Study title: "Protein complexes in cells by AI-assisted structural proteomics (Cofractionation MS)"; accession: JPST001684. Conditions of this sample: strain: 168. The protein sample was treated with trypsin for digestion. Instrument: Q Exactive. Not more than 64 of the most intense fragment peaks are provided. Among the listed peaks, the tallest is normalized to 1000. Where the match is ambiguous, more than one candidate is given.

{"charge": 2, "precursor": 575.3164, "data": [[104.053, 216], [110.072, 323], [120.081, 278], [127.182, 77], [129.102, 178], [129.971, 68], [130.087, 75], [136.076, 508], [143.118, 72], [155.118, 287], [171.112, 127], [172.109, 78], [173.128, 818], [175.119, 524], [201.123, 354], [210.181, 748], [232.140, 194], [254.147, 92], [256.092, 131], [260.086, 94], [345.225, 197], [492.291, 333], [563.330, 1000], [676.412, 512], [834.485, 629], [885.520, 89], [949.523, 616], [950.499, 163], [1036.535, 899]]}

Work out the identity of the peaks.
imm(F) = 120.081, IG-CO internal = 143.118, IG internal = 171.112, a2 = 173.128, y1 = 175.119, b2 = 201.123, y2 = 232.140, SDG internal = 260.086, y3 = 345.225, y4 = 492.291, y5 = 563.330, y6 = 676.412, y8 = 834.485, y9 = 949.523, y10 = 1036.535

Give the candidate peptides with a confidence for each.
LSDGTLAFIGR [near certain, 99%]